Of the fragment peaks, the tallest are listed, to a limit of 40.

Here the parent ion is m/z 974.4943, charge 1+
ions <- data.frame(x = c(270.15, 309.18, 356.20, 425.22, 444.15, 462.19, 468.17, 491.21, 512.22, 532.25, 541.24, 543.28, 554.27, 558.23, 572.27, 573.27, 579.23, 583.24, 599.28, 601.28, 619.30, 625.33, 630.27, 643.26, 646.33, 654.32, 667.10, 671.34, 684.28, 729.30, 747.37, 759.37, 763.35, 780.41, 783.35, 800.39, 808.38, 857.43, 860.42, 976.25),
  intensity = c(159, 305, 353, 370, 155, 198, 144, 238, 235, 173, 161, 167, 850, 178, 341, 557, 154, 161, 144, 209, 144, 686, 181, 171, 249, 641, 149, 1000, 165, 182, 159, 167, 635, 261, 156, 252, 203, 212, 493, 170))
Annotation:
mz,ion
356.20,b3
425.22,b4-H2O
532.25,y5
554.27,b5-H2O
572.27,b5
601.28,y6-H2O
619.30,y6
654.32,b6-NH3
671.34,b6
747.37,y7
783.35,b7-NH3
800.39,b7
857.43,b8
860.42,y8
Proposed sequence: NLQSEVEGV
Estimated confidence: 99%
PTMs: none
Molecular formula: C40H67N11O17
Precursor error: +15.8 ppm
Backbone bonds with an ion: 8 of 8
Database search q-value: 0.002
Protein's organism: Homo sapiens
Neutral mass: 973.487 Da
Order not shown by the fragments: none

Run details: The analysed material came from Homo sapiens. Protease: none. MS/MS acquired on timsTOF SCP.